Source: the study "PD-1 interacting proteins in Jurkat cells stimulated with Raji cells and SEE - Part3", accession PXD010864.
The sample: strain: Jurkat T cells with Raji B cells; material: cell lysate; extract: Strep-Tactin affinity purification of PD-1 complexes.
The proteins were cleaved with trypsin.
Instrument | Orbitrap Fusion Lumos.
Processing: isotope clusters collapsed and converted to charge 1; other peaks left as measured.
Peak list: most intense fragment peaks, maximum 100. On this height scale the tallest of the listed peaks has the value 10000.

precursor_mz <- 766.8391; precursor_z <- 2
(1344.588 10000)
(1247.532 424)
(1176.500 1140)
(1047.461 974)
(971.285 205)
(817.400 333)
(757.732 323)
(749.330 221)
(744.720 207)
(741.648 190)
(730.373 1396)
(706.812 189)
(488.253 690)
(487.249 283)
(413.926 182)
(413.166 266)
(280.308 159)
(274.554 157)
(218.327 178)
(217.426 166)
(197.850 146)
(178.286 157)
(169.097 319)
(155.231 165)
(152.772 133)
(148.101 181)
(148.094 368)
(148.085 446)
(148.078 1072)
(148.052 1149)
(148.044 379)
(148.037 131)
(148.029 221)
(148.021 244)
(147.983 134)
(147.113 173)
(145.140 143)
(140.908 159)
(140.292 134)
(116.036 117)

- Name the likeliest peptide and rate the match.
  STPAEDDSPGDSQVK
Reliability: confident
Other possibilities: -

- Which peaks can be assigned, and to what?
  y1 = 147.11 | int(PA) = 169.10 | int(PAED) = 413.17 | y7 = 730.37 | y8 = 817.40 | y10 = 1047.46 | y11 = 1176.50 | y12 = 1247.53 | y13 = 1344.59

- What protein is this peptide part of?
  Isoform 4 of LIM domain and actin-binding protein 1 (LIMA1, Q9UHB6-4), residues 336 to 350.